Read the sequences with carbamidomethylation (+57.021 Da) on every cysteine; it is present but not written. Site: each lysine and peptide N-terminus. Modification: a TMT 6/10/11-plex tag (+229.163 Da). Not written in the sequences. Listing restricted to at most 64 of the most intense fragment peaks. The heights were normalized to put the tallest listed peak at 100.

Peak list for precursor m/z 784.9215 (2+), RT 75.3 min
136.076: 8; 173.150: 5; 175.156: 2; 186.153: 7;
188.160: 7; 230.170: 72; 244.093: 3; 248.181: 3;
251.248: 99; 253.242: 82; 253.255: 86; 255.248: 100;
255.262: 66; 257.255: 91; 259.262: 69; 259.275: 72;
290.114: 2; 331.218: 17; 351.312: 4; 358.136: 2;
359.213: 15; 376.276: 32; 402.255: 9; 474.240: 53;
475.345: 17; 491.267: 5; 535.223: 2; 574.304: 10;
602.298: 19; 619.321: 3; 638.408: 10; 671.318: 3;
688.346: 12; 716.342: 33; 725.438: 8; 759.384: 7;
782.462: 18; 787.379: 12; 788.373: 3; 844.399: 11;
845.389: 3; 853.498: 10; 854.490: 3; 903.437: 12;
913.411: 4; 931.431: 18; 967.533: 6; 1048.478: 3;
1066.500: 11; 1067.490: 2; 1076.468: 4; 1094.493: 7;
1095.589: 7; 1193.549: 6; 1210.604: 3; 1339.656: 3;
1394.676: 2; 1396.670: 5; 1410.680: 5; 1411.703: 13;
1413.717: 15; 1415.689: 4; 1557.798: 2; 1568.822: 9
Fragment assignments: 376.28 = y1; 475.35 = y2; 638.41 = y3; 725.44 = y4; 782.46 = y5; 853.50 = y6; 967.53 = y7; 1095.59 = y8; 359.21 = b1; 474.24 = b2; 602.30 = b3; 716.34 = b4; 787.38 = b5; 844.40 = b6; 931.43 = b7; 1094.49 = b8; 331.22 = a1; 574.30 = a3; 688.35 = a4; 759.38 = a5; 903.44 = a7; 1066.50 = a8; 1568.82 = precursor; 358.14 = int DQN; 136.08 = immonium Y; 230.17 = intact tag
Interpretation: EDQNAGSYVK
Conf.: 0.99
PTMs: only the fixed ones; Chemical formula: C62[13C]8H111N15[15N]2O23; Calculated monoisotopic mass: 1567.8248 Da; Explained intensity: 35%; Taxon: Mytilus galloprovincialis; Measured neutral mass: 1567.828 Da; Residues the ladder does not order: none

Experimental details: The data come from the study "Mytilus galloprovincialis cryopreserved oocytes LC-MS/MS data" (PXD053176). The material is from Mytilus galloprovincialis. Experimental condition: material: oocytes; multiplexed conditions: seawater control, DMSO 1.5 M, ethylene glycol 1.5 M, each cryoprotectant with flash freezing or monitored slow freezing; fraction: 2. Digestion of the proteins employed trypsin. Data acquired on LTQ Orbitrap Elite.